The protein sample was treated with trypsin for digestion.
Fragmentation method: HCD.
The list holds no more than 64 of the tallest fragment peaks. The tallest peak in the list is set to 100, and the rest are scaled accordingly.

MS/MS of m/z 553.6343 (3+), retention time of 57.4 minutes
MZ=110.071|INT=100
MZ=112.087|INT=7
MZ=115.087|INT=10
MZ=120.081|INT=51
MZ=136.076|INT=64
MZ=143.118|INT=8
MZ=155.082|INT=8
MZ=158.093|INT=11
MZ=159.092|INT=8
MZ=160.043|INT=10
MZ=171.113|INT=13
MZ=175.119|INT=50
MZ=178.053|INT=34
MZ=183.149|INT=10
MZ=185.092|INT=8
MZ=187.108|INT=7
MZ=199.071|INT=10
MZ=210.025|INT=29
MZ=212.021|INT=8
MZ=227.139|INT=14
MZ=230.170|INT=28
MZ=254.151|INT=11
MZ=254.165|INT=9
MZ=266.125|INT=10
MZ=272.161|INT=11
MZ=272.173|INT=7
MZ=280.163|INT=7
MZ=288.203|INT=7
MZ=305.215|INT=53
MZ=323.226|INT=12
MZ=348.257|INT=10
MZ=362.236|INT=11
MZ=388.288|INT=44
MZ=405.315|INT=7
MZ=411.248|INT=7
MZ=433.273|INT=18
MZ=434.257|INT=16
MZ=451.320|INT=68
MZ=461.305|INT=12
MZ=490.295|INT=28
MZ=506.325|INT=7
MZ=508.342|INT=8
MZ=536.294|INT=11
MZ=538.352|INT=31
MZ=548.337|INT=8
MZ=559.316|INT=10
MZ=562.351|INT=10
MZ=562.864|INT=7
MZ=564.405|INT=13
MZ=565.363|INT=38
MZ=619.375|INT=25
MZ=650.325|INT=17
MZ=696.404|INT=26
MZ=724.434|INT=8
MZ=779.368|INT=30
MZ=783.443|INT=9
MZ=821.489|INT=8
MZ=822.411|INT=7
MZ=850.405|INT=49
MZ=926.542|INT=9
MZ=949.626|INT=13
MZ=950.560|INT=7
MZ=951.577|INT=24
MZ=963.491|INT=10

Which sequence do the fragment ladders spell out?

Charge 3+ and m/z 553.6343 put the neutral mass of the precursor at 1657.881 Da.

y-ion series, C-terminus onward, starting at 19.018 (water plus a proton):
y1 451.320: +432.302 = K(+304.21)
y2 565.363: +114.043 = N
y3 696.404: +131.041 = M
What is left from the last y ion to MH+: 962.48 = residues not identified by this step

b series, N-terminal residue first, counted from a proton (1.007):
b1 433.273: +432.266 = Q with the terminal +304.21
b2 490.295: +57.022 = G
b3 650.325: +160.030 = C(+57.02)
b4 779.368: +129.043 = E
b5 850.405: +71.037 = A
b6 963.491: +113.086 = L/I
What is left from the last b ion to MH+ less water: 677.39 = residues not identified by this step

The matched peptide reads [TMTpro]-QGC[Carbamidomethyl]EALMNK[TMTpro] and has a calculated mass of 1657.878 Da. Caveat: nothing in these steps tells L from I.

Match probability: 99%
Explained peaks: 451.320 y1, 565.363 y2, 696.404 y3, 433.273 b1, 490.295 b2, 650.325 b3, 779.368 b4, 850.405 b5, 963.491 b6, 548.337 y2-NH3, 822.411 a5, 305.215 cleaved tag